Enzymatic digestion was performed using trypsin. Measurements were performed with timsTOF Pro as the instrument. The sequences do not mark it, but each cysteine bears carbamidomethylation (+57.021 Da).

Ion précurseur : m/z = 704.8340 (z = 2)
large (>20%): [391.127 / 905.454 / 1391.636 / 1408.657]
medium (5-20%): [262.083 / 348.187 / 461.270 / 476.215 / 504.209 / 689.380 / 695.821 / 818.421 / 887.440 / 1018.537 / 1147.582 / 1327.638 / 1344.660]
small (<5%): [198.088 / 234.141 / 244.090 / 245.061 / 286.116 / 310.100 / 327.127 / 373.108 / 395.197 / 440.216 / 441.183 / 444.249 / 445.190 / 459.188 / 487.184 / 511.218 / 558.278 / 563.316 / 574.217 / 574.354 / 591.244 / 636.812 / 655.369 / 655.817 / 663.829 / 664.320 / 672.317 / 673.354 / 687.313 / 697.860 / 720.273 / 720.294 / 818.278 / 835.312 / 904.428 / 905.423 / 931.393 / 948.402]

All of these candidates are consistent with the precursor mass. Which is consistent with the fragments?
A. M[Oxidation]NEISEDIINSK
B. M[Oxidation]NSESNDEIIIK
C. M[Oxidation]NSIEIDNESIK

A
The number of matched b and y ions is 15 for A, 2 for B and 4 for C.

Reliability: 0.99
Ion assignments: precursor (1408.657) | y8 (905.454) | b3 (391.127) | b4 (504.209) | precursor-H2O(2+) (695.821) | y4 (461.270) | a4 (476.215) | y3 (348.187) | y6 (689.380) | b2 (262.083) | y9 (1018.537) | y7 (818.421) | y8-H2O (887.440) | y10 (1147.582) | b5-NH3 (574.217) | y5 (574.354) | b5 (591.244) | b4-CH4SO (440.216) | b7 (835.312) | internal-ISED (445.190) | b4-NH3 (487.184) | y4-NH3 (444.249) | y2 (234.141) | b8 (948.402) | b3-CH4SO (327.127) | internal-NE (244.090) | b2-NH3 (245.061) | b7-NH3 (818.278) | b2-CH4SO (198.088)